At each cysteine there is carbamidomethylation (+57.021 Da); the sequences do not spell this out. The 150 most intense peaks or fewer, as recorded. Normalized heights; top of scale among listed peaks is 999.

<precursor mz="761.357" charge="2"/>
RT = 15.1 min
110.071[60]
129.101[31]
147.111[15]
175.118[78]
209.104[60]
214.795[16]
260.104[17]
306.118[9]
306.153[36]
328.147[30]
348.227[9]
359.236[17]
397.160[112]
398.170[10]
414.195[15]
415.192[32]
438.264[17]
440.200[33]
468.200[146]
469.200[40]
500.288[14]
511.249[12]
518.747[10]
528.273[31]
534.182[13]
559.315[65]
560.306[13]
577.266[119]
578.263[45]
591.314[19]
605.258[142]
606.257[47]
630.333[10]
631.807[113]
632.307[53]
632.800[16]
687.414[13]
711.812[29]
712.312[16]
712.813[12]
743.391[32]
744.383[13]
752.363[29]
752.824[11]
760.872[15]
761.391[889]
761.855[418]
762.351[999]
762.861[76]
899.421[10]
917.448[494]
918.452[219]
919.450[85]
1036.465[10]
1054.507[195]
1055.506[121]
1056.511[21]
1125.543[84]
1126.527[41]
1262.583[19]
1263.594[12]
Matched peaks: 175.118 is y1+ +R | 359.236 is y3+ +AL | 559.315 is y5+ +AE | 917.448 is y8+ +PTC | 1054.507 is y9+ +H | 1125.543 is y10+ +A | 1262.583 is y11+ +H | 631.807 is y11++ | 711.812 is y12++ +C | 260.104 is b2+ +VC | 397.160 is b3+ +H | 468.200 is b4+ +A | 605.258 is b5+ +H | 899.421 is y8-H2O+ | 518.747 is y9-H2O++ | 577.266 is a5+ | 752.824 is precursor-NH3++ | 209.104 is int HA | 306.153 is int AHP | 110.071 is imm(H) | 469.200 is b4+ M+1 | 606.257 is b5+ M+1 | 632.307 is y11++ M+1 | 712.312 is y12++ M+1 | 712.813 is y12++ M+2 | 918.452 is y8+ M+1 | 919.450 is y8+ M+2 | 1055.506 is y9+ M+1 | 1056.511 is y9+ M+2 | 1263.594 is y11+ M+1
Best hit: VCHAHPTCAEALR
Confidence: 0.99
PTMs: only the fixed ones
Molecular formula: C62H100N22O19S2
Theoretical neutral mass: 1520.6977 Da
Intensity explained: 46%
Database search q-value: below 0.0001
Protein: Dihydrolipoyl dehydrogenase (A0A7M7G3F1)
Protein positions: 482-494
Order taken from the database: P6-C8, A9-E10, A11-L12

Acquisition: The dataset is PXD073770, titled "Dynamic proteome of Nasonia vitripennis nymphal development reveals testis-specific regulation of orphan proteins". Source species: Nasonia vitripennis. Digestion of the proteins employed trypsin. Instrument for these spectra: Q Exactive HF.